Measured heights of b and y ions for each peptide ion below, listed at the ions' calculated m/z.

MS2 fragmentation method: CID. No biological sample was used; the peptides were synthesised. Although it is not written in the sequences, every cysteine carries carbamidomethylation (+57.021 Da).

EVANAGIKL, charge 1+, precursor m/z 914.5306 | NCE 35
[
260.197(50) y2
300.155(50) b3
373.281(100) y3
414.198(50) b4
430.302(450) y4
485.235(200) b5
501.340(375) y5
542.257(250) b6
615.382(500) y6
655.341(1000) b7
686.420(850) y7
783.436(300) b8
785.488(350) y8
]

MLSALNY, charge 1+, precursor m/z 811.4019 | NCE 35
[
245.132(20) b2
296.124(60) y2
332.164(30) b3
403.201(240) b4
409.208(110) y3
480.245(50) y4
516.285(640) b5
567.277(350) y5
630.328(1000) b6
680.361(60) y6
]

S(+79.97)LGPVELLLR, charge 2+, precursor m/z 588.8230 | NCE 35
[
175.119(100) y1
281.090(330) b2
288.203(320) y2
338.111(280) b3
371.745(20) y6++
401.287(300) y3
420.271(1000) y7++
435.164(40) b4
448.782(400) y8++
505.324(30) y9++
514.371(420) y4
534.232(90) b5
643.414(400) y5
663.275(60) b6
742.482(40) y6
776.359(60) b7
839.535(810) y7
889.443(10) b8
896.556(610) y8
1002.527(30) b9
]

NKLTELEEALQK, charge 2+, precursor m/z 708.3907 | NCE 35
[
243.145(40) b2
275.171(10) y2
356.229(30) b3
359.193(10) y6++
388.255(10) y3
415.735(30) y7++
457.277(70) b4
459.293(60) y4
480.256(20) y8++
514.767(30) b9++
530.780(20) y9++
571.309(30) b10++
586.320(410) b5
587.322(160) y10++
588.335(50) y5
635.338(110) b11++
651.369(540) y11++
699.404(1000) b6
717.378(380) y6
828.446(20) b7
830.462(720) y7
957.489(110) b8
959.504(20) y8
1028.526(30) b9
1060.552(20) y9
1141.610(10) b10
1173.636(30) y10
1269.668(30) b11
]

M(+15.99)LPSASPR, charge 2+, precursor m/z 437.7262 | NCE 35
[
261.127(380) b2
272.172(10) y2
307.666(80) y6++
359.204(30) y3
516.249(20) b5
517.273(20) y5
614.326(1000) y6
]

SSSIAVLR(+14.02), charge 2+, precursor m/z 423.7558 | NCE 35
[
175.071(190) b2
189.135(100) y1
262.103(50) b3
293.208(20) y5++
302.219(240) y2
336.724(200) y6++
375.187(270) b4
380.240(30) y7++
401.287(460) y3
446.225(170) b5
472.324(1000) y4
545.293(110) b6
585.408(240) y5
658.377(60) b7
672.440(530) y6
]

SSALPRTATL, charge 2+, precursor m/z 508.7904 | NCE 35
[
175.071(20) b2
233.150(30) y2
246.108(160) b3
329.698(30) y6++
357.201(20) b7++
359.193(250) b4
386.240(30) y7++
392.719(20) b8++
405.234(40) y4
421.758(70) y8++
443.243(90) b9++
456.245(50) b5
465.274(60) y9++
561.336(30) y5
612.346(20) b6
658.388(1000) y6
713.394(20) b7
771.472(80) y7
784.431(80) b8
842.509(70) y8
885.479(40) b9
]

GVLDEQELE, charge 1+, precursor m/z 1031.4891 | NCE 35
[
385.208(20) b4
514.251(40) b5
518.246(40) y4
642.309(80) b6
647.288(30) y5
762.315(40) y6
771.352(440) b7
875.399(100) y7
884.436(1000) b8
974.468(30) y8
]

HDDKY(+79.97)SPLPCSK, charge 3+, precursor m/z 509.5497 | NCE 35
[
234.145(30) y2
246.118(20) y4++
253.093(60) b2
302.660(40) y5++
351.186(60) y6++
368.120(40) b3
370.126(80) b5++
394.175(50) y3
413.642(200) b6++
462.168(180) b7++
491.228(1000) y4
496.215(180) b4
518.710(150) b8++
567.237(20) b9++
580.265(60) y9++
604.312(140) y5
637.778(140) y10++
647.252(130) b10++
690.768(50) b11++
695.291(110) y11++
701.365(160) y6
739.245(20) b5
788.397(50) y7
826.277(60) b6
1031.427(10) y8
1036.414(30) b8
]